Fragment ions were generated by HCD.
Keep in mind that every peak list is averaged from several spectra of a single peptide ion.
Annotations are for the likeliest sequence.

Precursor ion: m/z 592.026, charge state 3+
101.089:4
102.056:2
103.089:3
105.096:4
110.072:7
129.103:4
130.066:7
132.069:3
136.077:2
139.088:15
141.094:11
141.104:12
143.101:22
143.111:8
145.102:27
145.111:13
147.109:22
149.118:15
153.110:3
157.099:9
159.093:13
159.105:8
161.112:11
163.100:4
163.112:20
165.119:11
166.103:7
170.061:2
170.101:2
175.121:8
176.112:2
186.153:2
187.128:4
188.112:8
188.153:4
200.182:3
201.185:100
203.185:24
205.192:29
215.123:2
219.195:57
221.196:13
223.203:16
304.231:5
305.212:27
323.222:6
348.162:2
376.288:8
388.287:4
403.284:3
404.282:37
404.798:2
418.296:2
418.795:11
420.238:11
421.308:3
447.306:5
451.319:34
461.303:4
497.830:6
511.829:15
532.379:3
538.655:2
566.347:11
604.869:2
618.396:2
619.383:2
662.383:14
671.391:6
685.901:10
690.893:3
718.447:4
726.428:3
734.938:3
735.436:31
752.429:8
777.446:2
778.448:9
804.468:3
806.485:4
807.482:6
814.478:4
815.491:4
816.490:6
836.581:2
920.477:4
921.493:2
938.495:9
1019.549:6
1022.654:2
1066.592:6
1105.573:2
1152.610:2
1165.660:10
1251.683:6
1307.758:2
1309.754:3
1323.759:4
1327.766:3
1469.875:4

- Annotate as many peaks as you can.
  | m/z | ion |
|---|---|
| 451.319 | y1 +K(itraq8) |
| 566.347 | y2 +D |
| 752.429 | y3 +W |
| 938.495 | y5 +GE |
| 685.901 | y6(2+) +K(itraq8) |
| 404.282 | b1 +(itraq8)-V |
| 836.581 | b2 +K(itraq8) |
| 418.795 | b2(2+) |
| 447.306 | b3(2+) +G |
| 1022.654 | b4 +E |
| 511.829 | b4(2+) |
| 604.869 | b5(2+) +W |
| 1323.759 | b6 +D |
| 662.383 | b6(2+) |
| 920.477 | y5-H2O |
| 376.288 | a1 |
| 619.383 | internal K(itraq8)GE |
| 102.056 | imm(E) |
| 159.093 | imm(W) |
| 305.212 | cleaved tag |
| 921.493 | y5-H2O 13C |

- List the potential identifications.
  (itraq8)-VK(itraq8)GEWDK(itraq8)
Est. probability: 0.99

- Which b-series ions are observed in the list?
  b1, b2, b3, b4, b5 and b6.

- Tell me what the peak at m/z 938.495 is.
  The ion y5 accounts for m/z 938.495: the last 5 residues (GEWDK), charge 1+.

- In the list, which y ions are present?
  y1, y2, y3, y5 and y6.